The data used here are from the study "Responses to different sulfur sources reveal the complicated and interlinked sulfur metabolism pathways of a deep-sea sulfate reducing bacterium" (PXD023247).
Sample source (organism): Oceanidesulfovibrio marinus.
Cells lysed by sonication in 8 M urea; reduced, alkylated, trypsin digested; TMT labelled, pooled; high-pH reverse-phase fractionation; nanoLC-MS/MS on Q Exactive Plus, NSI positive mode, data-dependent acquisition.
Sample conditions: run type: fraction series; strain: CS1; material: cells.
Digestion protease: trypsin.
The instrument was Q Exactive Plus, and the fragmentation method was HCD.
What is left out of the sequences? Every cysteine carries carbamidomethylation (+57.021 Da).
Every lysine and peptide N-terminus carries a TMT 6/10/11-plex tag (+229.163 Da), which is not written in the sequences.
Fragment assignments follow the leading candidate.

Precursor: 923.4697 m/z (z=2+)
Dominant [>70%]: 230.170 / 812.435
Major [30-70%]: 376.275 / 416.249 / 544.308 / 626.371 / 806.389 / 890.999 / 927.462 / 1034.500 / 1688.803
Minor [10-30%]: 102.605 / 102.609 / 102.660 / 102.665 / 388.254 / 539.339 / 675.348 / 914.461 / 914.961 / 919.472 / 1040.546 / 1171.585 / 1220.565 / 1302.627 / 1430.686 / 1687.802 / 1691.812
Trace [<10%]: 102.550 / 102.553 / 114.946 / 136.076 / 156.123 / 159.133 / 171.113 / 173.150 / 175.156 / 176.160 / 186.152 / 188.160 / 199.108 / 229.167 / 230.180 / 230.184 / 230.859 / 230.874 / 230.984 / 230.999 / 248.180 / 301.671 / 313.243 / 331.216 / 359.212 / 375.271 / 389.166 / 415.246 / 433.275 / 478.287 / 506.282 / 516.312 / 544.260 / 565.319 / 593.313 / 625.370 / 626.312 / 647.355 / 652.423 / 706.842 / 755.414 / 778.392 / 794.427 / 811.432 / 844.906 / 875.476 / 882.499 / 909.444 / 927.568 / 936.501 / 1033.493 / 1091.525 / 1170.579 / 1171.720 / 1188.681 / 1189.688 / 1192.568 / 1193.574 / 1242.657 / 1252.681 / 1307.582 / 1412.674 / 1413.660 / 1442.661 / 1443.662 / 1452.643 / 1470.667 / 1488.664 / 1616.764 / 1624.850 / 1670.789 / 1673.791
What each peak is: imm. Y at 136.076, intact tag at 230.170, y1 at 376.275, a1 at 388.254, b1 at 416.249, a2 at 516.312, y2 at 539.339, b2 at 544.308, y3 at 626.371, a3 at 647.355, b3 at 675.348, y10-H2O++ at 706.842, y4 at 755.414, a4 at 778.392, y5-H2O at 794.427, b4 at 806.389, y5 at 812.435, y6-H2O at 909.444, precursor-H2O++ at 914.461, precursor-NH3++ at 914.961, b5 at 919.472, y6 at 927.462, b6 at 1034.500, y7 at 1040.546, b7 at 1091.525, y8 at 1171.585, a8 at 1192.568, a8 isotope at 1193.574, b8 at 1220.565, y9 at 1302.627, y10-H2O at 1412.674, y10-NH3 at 1413.660, y10 at 1430.686, a10 at 1442.661, a10 isotope at 1443.662, b10-H2O at 1452.643, b10 at 1470.667
Putative peptide: WQMMIN[Deamidated]GESYK
Match confidence: near certain
Mods: deamidation on N6; Calculated monoisotopic mass: 1844.9207 Da; Matched intensity: 69%; Bond coverage: 10 of 10; Protein: Adenylyl-sulfate reductase subunit alpha (DQK91_00230, A0A6P1ZPA3); Protein positions: 161-171; Stretches of unproven order: none